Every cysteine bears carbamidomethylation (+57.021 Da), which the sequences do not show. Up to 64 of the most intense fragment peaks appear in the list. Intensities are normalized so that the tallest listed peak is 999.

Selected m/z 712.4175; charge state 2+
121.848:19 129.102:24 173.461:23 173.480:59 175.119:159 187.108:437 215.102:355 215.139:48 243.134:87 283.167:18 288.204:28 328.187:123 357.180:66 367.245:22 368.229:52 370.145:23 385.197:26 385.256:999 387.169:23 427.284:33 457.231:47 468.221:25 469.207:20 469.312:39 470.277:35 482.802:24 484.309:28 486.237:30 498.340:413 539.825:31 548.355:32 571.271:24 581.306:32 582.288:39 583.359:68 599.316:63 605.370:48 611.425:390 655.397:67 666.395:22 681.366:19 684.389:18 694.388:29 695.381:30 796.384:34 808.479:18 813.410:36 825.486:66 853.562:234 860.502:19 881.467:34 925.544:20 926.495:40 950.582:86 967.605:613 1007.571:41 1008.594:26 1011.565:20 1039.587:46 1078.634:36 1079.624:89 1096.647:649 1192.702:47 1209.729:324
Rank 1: DVLENK[+114.0429]LLPLR [firm]
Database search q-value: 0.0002
Residues the ladder does not order: D1-V2
Peak assignments:
121.848 19 ?
129.102 24 ?
173.461 23 ?
173.480 59 ?
175.119 159 y1
187.108 437 a2
215.102 355 b2
215.139 48 LE-CO internal
243.134 87 LE internal
283.167 18 ?
288.204 28 y2
328.187 123 b3
357.180 66 LEN internal
367.245 22 y3-H2O
368.229 52 y3-NH3
370.145 23 ?
385.197 26 ?
385.256 999 y3
387.169 23 ?
427.284 33 y6 2+
457.231 47 b4
468.221 25 ?
469.207 20 ?
469.312 39 K[+114.0429]LL internal
470.277 35 ?
482.802 24 ?
484.309 28 y7 2+
486.237 30 ?
498.340 413 y4
539.825 31 y8-H2O 2+
548.355 32 ?
571.271 24 b5
581.306 32 ?
582.288 39 ?
583.359 68 NK[+114.0429]LL internal
599.316 63 LENK[+114.0429] internal
605.370 48 y9 2+
611.425 390 y5
655.397 67 ?
666.395 22 ?
681.366 19 ?
684.389 18 ?
694.388 29 ?
695.381 30 ?
796.384 34 b6-NH3
808.479 18 ?
813.410 36 b6
825.486 66 ?
853.562 234 y6
860.502 19 ?
881.467 34 ?
925.544 20 ?
926.495 40 b7
950.582 86 y7-NH3
967.605 613 y7
1007.571 41 ?
1008.594 26 ?
1011.565 20 ?
1039.587 46 b8
1078.634 36 y8-H2O
1079.624 89 y8-NH3
1096.647 649 y8
1192.702 47 y9-NH3
1209.729 324 y9

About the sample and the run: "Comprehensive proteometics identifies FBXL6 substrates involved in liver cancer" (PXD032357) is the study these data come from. The sample under study is from Mus musculus. Experimental condition: material: liver tissue; health: hepatocellular carcinoma. The peptides come from proteins digested with trypsin. Instrument used: Orbitrap Fusion. Fragmentation used: HCD.